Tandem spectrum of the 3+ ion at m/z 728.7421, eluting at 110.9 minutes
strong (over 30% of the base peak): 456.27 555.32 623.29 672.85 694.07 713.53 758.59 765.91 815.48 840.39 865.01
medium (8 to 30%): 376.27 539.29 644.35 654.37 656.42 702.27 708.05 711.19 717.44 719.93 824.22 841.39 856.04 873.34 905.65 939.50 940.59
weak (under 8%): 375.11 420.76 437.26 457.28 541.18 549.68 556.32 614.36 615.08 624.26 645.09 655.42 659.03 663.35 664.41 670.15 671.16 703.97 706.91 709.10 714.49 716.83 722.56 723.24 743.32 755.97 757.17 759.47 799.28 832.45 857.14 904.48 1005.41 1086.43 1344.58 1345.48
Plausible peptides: {"[+229.1629]-SSQLNNPQFVWVVPALR": "99%"}
PTMs: a TMT 6/10/11-plex tag on the N-terminus | Theoretical neutral mass: 2183.2054 Da | Error: -0.4 ppm | Cleavages seen: 9 of 16 | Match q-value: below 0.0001 | From protein: Ubiquitin carboxyl-terminal hydrolase 24 (Usp24, B1AY13) | Organism: Mus musculus
Peak labels: 456.27 (y4+) | 555.32 (y5+) | 654.37 (y6+) | 840.39 (y7+) | 420.76 (y7++) | 939.50 (y8+) | 656.42 (y11++) | 713.53 (y12++) | 873.34 (b6+) | 549.68 (b8++) | 623.29 (b9++) | 1344.58 (b10+) | 672.85 (b10++) | 765.91 (b11++) | 815.48 (b12++) | 865.01 (b13++) | 1005.41 (b16++) | 614.36 (b9-H2O++) | 856.04 (b13-H2O++) | 904.48 (b14-H2O++) | 376.27 (a2+) | 457.28 (y4+ isotope) | 556.32 (y5+ isotope) | 655.42 (y6+ isotope) | 841.39 (y7+ isotope) | 940.59 (y8+ isotope) | 1345.48 (b10+ isotope)

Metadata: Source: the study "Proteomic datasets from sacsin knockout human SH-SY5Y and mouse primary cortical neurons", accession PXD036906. Taxonomy: Mus musculus. Digested with trypsin. Tandem mass spectra were obtained by CID. Expect fragment mass errors of up to 0.5 m/z.